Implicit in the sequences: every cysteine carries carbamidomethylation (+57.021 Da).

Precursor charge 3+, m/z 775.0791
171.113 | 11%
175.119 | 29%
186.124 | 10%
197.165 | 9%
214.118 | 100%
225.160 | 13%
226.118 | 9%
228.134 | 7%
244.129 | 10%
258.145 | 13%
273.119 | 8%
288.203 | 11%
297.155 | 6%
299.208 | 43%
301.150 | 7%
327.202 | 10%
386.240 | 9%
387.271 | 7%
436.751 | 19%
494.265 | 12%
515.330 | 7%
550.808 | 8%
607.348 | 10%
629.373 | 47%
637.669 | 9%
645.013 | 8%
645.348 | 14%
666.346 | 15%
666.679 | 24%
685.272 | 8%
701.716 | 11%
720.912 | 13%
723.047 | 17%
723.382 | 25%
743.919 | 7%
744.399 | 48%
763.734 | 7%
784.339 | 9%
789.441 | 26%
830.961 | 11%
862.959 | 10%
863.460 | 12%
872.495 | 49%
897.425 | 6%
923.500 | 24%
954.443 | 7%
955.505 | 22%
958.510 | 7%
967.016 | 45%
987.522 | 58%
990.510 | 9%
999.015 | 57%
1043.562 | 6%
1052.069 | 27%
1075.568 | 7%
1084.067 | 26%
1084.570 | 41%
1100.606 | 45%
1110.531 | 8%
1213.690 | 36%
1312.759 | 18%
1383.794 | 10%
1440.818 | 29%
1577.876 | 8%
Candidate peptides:
- GVGLSGQM(+15.99)HGAVLLDKDNQVLR	high, 99%
Elemental formula: C98H167N31O32S; Calculated monoisotopic mass: 2322.2114 Da; Mass error: +1.7 ppm; Intensity explained: 84%; Backbone bonds with an ion: 19 of 21; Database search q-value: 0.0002; Taxon: Thermoclostridium stercorarium; Order not shown by the fragments: G1-V2, G6-Q7
Peak annotations:
  214.118 b3
  987.522 y8
  999.015 y18++
  872.495 y7
  744.399 y6
  629.373 y5
  967.016 y18-CH4SO++
  1100.606 y9
  299.208 a4
  1084.570 y20++ iso1
  1213.690 y10
  175.119 y1
  1440.818 y13
  1052.069 y20-CH4SO++
  789.441 y14++
  1084.067 y20++
  723.382 y20+++ iso1
  923.500 y17-CH4SO++
  955.505 y17++
  436.751 y7++
  1312.759 y11
  723.047 y20+++
  258.145 internal-GLS
  720.912 y13++
  863.460 y15++ iso1
  494.265 y8++
  830.961 y15-CH4SO++
  288.203 y2
  171.113 internal-GL
  1383.794 y12
  607.348 y10++
  186.124 a3
  327.202 b4
  244.129 internal-DK
  862.959 y15++
  990.510 y18-NH3++
  550.808 y9++
  273.119 internal-SGQ
  1577.876 y14
  1110.531 b12
  515.330 y4
  228.134 internal-QV
  387.271 y3

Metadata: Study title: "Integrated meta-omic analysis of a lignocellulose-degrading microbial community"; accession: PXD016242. Recorded for this sample: organism: SEM1b microbial consortium (Ruminiclostridium thermocellum, Coprothermobacter proteolyticus, Methanothermobacter thermautotrophicus and others); material: cells from culture; medium: spruce cellulose medium; time: 23 h. The protease used was trypsin. Acquired on Q Exactive with HCD.